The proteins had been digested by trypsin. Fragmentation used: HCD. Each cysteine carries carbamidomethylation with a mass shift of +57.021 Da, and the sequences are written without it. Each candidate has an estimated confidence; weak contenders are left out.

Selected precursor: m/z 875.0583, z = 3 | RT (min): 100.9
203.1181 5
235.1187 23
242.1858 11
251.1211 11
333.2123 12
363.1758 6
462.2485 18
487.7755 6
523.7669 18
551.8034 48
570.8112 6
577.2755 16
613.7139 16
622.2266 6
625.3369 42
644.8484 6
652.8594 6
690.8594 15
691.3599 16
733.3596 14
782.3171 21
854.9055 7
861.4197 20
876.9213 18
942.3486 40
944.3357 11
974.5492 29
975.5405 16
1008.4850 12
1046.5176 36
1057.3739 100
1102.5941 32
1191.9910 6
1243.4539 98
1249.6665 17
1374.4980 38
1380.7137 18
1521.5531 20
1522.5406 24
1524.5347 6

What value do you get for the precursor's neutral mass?
Taking the proton mass 1.00728 off the m/z and then multiplying by 3 gives 2622.153 Da.

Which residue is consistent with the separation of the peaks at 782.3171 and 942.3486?
Peak-to-peak difference 160.0315; matches cysteine (C) with carbamidomethylation, residue mass 160.0306.

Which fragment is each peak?
- y3, 333.21
- y4, 462.25
- y6, 782.32
- y7, 942.35
- y8, 1057.37
- y9, 1243.45
- y9^2+, 622.23
- y10, 1374.50
- y11, 1521.55
- b2, 242.19
- b9, 974.55
- b9^2+, 487.78
- b10, 1102.59
- b10^2+, 551.80
- b11, 1249.67
- b11^2+, 625.34
- b12, 1380.71
- b12^2+, 690.86
- y9-NH3^2+, 613.71
- int. PH, 235.12
- int. PHQ, 363.18
- int. PHQVD, 577.28
- b12^2+ 13C, 691.36

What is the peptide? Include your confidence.
LKPHQVDGVQFMWDCCCESVK
Estimated probability: 99%
Alternative assignments: nothing close

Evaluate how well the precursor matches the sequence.
Calc. m/z 875.0569, error +1.6 ppm.

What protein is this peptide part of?
Transcriptional regulator ATRX (ATRX, P46100), residues 1560 to 1580.

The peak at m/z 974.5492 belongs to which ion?
At m/z 974.5492 the ion is b9, which denotes the first 9 residues (LKPHQVDGV), charge 1+.

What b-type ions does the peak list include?
b2, b9, b10, b11 and b12.